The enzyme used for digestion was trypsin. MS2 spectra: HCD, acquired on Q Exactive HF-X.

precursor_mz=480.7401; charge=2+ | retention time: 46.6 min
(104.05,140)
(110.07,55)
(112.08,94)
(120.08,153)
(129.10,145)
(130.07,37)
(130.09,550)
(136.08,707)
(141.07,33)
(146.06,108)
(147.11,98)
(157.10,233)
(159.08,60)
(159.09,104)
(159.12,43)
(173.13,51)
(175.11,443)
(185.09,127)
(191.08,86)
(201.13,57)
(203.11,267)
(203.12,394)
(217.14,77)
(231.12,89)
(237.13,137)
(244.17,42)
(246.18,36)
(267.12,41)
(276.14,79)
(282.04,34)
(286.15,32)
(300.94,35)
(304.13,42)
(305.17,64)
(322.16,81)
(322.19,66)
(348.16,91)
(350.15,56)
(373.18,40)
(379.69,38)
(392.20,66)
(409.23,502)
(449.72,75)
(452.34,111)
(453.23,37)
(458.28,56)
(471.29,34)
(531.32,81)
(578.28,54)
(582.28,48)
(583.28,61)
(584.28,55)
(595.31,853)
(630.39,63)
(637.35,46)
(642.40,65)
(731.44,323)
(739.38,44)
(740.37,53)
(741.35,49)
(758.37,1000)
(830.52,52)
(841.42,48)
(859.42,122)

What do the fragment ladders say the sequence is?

With m/z 480.7401 and charge 2+, the precursor has a neutral mass of 959.466 Da.

Take water plus a proton (19.018) as the start and read the y series from the C-terminus:
y2 322.19: +303.17 = a gap, perhaps F + R
y3 409.23: +87.04 = S
y4 595.31: +186.08 = W
y5 758.37: +163.06 = Y
y6 859.42: +101.05 = T
Subtract the last y ion from the whole peptide (MH+): 101.05 = T

That gives TTYWS[303.17]; these steps do not settle the rest.

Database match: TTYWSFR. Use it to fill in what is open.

303.17 = FR (calculated 303.170)
Its calculated mass is 959.450 Da, and the precursor gives 959.466.

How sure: 0.99
What each peak is: 322.19 (y2), 409.23 (y3), 595.31 (y4), 758.37 (y5), 379.69 (y5^2), 859.42 (y6), 203.11 (b2), 305.17 (y2-NH3), 392.20 (y3-NH3), 578.28 (y4-NH3), 741.35 (y5-NH3), 185.09 (b2-H2O), 348.16 (b3-H2O), 175.11 (a2), 322.16 (internal YW-CO), 350.15 (internal YW), 120.08 (imm. F), 136.08 (imm. Y), 159.09 (imm. W)